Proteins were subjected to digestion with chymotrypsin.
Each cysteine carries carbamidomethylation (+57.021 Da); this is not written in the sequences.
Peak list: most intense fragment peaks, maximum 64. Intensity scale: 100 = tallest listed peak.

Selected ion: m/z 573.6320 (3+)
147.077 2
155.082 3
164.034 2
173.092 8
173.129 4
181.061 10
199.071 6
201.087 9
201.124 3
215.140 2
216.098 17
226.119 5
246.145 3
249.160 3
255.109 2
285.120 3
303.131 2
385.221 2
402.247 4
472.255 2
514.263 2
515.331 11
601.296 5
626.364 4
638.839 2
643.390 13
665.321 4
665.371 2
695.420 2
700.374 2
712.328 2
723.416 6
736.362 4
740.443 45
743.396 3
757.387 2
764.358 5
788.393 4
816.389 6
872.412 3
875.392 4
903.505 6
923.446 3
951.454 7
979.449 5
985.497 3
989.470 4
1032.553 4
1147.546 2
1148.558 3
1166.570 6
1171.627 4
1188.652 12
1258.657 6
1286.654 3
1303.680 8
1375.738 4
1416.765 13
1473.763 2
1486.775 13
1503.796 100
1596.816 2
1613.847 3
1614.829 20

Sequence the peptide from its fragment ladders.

Precursor m/z 573.6320 at 3+ works out to 1717.874 Da neutral mass.

From a start of water plus a proton (19.018), the y ions read from the C-terminal end:
y1 147.077: +128.059 = Q
y2 246.145: +99.068 = V
y3 402.247: +156.102 = R
y4 515.331: +113.084 = L/I
y5 643.390: +128.059 = Q
y6 740.443: +97.053 = P
y7 903.505: +163.062 = Y
y8 1032.553: +129.048 = E
y9 1188.652: +156.099 = R
y10 1303.680: +115.028 = D
y11 1416.765: +113.085 = L/I
y12 1503.796: +87.031 = S
From the end of the y ladder to the whole peptide (MH+): 215.09 = a mass that would fit N + T, or Q + S

b ladder from the N-terminus, baseline proton = 1.007:
b2 216.098: +215.091 = a mass that would fit N + T, or Q + S
b3 303.131: +87.033 = S
b? 816.389: +513.258 = a stretch of undetermined residues
b? 979.449: +163.060 = Y

These singly charged ions give only part of the sequence: (215.091 Da)SLDREYPQLRVQ. L is written for L/I.

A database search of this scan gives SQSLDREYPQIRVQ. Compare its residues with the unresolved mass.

215.091 = SQ (calculated 215.091)
The peptide's calculated mass is 1717.875 Da.

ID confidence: 99%
Marked peaks: 147.077 (y1), 173.129 (internal-SL-CO), 199.071 (b2-NH3), 201.124 (internal-SL), 216.098 (b2), 226.119 (internal-PQ), 246.145 (y2), 285.120 (b3-H2O), 303.131 (b3), 385.221 (y3-NH3), 402.247 (y3), 472.255 (internal-SLDR), 514.263 (internal-LDRE), 515.331 (y4), 626.364 (y5-NH3), 643.390 (y5), 700.374 (y11-NH3 2+), 723.416 (y6-NH3), 740.443 (y6), 743.396 (y12-H2O 2+), 788.393 (a7), 816.389 (b7), 903.505 (y7), 951.454 (a8), 979.449 (b8), 1032.553 (y8), 1171.627 (y9-NH3), 1188.652 (y9), 1286.654 (y10-NH3), 1303.680 (y10), 1416.765 (y11), 1486.775 (y12-NH3), 1503.796 (y12), 1613.847 (y13-H2O), 1614.829 (y13-NH3)